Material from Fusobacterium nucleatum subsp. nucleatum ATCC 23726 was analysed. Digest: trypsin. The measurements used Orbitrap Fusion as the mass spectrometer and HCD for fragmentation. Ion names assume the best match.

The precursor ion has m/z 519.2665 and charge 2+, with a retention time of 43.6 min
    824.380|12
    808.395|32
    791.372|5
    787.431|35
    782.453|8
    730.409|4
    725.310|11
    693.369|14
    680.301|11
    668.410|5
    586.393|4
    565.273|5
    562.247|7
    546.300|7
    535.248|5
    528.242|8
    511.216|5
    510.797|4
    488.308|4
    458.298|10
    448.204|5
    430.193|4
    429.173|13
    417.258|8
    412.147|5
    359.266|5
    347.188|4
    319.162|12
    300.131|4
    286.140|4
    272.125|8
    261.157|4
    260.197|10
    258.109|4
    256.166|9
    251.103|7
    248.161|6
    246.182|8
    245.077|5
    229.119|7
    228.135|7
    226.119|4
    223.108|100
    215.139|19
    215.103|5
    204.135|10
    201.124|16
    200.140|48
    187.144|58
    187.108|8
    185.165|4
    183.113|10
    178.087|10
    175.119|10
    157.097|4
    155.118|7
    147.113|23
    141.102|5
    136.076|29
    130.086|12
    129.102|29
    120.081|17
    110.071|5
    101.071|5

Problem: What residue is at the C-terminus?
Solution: Lysine, symbol K.

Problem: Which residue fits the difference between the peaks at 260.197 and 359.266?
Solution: Measured gap 99.069 versus residue mass 99.068: a match to valine (V).

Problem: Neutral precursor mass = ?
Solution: Neutral mass: 1036.518 Da; formula: (m/z − 1.00728) × 2.

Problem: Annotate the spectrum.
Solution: y1 (147.113) | y2 (260.197) | y3 (359.266) | y4 (488.308) | y6 (730.409) | y7 (787.431) | b2 (251.103) | y1-H2O (129.102) | y1-NH3 (130.086) | a2 (223.108) | int. GNQ (300.131) | int. GNQE (429.173) | immonium Q (101.071) | immonium Y (136.076)

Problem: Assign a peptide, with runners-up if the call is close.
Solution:
1. SYGNQEVIK (near certain)
Probably mixed in: NIDFENRK [z=2] - b2 (228.135) | y3 (417.258) | y4 (546.300) | y5 (693.369) | y6 (808.395)